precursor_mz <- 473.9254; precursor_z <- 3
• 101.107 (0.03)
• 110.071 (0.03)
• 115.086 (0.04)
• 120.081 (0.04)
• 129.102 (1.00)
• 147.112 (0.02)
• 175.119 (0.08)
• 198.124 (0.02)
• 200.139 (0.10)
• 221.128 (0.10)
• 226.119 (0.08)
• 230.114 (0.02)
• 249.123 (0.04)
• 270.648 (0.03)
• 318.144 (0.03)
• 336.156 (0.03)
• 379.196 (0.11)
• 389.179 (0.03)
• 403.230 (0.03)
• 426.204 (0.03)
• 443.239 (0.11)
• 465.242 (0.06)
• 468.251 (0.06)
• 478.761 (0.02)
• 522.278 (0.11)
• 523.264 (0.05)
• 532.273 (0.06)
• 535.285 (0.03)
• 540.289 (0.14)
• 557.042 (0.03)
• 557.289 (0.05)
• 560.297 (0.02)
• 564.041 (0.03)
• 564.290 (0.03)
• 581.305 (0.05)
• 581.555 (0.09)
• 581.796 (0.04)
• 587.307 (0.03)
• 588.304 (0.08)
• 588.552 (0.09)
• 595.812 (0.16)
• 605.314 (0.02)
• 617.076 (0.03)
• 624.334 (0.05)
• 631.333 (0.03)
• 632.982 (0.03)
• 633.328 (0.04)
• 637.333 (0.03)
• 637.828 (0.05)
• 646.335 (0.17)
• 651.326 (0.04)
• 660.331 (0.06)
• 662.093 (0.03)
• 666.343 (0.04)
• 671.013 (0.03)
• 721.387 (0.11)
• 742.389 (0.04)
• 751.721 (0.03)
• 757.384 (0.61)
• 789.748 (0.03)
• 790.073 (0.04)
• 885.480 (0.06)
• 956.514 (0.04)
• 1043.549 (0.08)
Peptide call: KTFSAKPQEVER
P(correct): 99%
Precursor error: +1.8 ppm | Matched intensity: 41% | Taxon: Akkermansia muciniphila | Measured neutral mass: 1418.754 Da | Residues whose order the peaks leave open: V10-E11
Explained peaks: 101.107: a1; 120.081: F immonium; 175.119: y1; 318.144: int TFS-H2O; 336.156: int TFS; 379.196: y6 2+; 403.230: y3; 443.239: y7 2+; 468.251: p-NH3 3+; 478.761: y8 2+; 522.278: y9 2+; 532.273: y4; 535.285: b5; 595.812: y10 2+; 637.333: y11-H2O 2+; 637.828: y11-NH3 2+; 646.335: y11 2+; 660.331: y5; 757.384: y6; 885.480: y7; 956.514: y8; 1043.549: y9

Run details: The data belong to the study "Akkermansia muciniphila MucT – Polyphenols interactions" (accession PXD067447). Species sampled: Akkermansia muciniphila ATCC BAA-835. Protein digestion was performed with trypsin. Spectra were recorded on Orbitrap Exploris 480 using HCD fragmentation.